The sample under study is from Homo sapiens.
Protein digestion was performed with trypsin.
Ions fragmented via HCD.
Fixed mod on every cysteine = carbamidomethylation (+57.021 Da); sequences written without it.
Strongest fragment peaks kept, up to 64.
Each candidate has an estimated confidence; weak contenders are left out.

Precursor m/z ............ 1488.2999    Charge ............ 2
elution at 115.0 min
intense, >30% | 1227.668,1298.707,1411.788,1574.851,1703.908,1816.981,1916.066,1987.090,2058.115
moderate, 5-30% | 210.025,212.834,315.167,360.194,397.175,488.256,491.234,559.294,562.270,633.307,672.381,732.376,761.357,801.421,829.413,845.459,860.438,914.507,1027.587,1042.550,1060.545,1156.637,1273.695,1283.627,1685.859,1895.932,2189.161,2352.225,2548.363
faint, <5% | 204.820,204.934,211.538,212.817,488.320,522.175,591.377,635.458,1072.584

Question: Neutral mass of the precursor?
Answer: 2974.585 Da, where the mass equals 2 times (m/z − 1.00728).

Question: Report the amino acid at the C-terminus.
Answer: That is arginine (R).

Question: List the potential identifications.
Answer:
  ISVGAPVYMAAVIEYLAAEILELAGNAAR (99%)

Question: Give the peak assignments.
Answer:
1816.98	y17
1703.91	y16
1298.71	y13
1574.85	y15
1916.07	y18
2058.12	y20
1227.67	y12
1987.09	y19
1411.79	y14
2189.16	y21
2352.23	y22
2548.36	y24
488.26	y5
633.31	internal PVYMAA
1156.64	y11
914.51	y9
559.29	y6
1027.59	y10
801.42	y8
672.38	y7
562.27	internal PVYMA
491.23	internal PVYM
315.17	internal SVGA
1060.55	b11
1042.55	b11-H2O
360.19	internal PVY